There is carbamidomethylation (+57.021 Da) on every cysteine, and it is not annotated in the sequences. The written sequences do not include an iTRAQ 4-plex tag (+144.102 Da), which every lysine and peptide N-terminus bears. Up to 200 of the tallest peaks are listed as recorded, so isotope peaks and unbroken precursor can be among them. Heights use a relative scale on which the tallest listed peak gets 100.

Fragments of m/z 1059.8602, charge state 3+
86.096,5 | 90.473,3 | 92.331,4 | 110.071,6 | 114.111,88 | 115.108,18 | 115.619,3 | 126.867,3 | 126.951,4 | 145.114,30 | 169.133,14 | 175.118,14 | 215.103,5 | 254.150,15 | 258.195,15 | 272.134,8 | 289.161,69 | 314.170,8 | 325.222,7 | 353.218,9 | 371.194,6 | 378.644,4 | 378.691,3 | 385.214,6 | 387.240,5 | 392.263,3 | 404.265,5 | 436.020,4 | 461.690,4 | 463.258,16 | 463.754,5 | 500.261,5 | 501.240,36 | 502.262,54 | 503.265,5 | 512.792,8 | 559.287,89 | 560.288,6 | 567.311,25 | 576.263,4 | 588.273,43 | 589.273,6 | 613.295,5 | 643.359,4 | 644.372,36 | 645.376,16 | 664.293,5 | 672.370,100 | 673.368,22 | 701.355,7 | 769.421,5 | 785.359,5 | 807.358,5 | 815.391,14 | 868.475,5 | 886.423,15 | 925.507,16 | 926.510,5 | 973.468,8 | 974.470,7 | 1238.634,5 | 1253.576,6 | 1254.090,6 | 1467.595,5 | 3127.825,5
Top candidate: LEDGLPVGVVDVVEGLDGCHSANISPDNR
Probability: 0.99
Other possibilities: none
Modified residues: only the fixed ones
Molecular formula: C131[13C]3H217N38[15N]O48S
Precursor error: +1.8 ppm
Backbone bonds with an ion: 16 of 28
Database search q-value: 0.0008
Measured neutral mass: 3176.559 Da
Order taken from the database: V7-G8, V9-D17, G18-H20, P26-D27
Annotation: 175.118: y1 +R, 289.161: y2 +N, 501.240: y4 +PD, 588.273: y5 +S, 701.355: y6 +I, 815.391: y7 +N, 886.423: y8 +A, 973.468: y9 +S, 664.293: y12++ +GCH, 258.195: b1 +L, 387.240: b2 +E, 502.262: b3 +D, 559.287: b4 +G, 672.370: b5 +L, 769.421: b6 +P, 925.507: b8 +VG, 272.134: y2-NH3, 644.372: a5, 215.103: int. VD, 254.150: int. PVG, 314.170: int. VVD, 353.218: int. PVGV, 371.194: int. GVVD, 567.311: int. PVGVVD, 86.096: imm(L/I), 110.071: imm(H), 114.111: tag reporter, 115.108: tag reporter, 503.265: b3 13C, 560.288: b4 13C, 589.273: y5 13C, 645.376: a5 13C, 673.368: b5 13C, 926.510: b8 13C, 974.470: y9 13C

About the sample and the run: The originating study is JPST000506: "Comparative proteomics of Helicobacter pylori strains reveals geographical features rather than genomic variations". Conditions of this sample: organism: Helicobacter pylori. Proteins were digested with trypsin.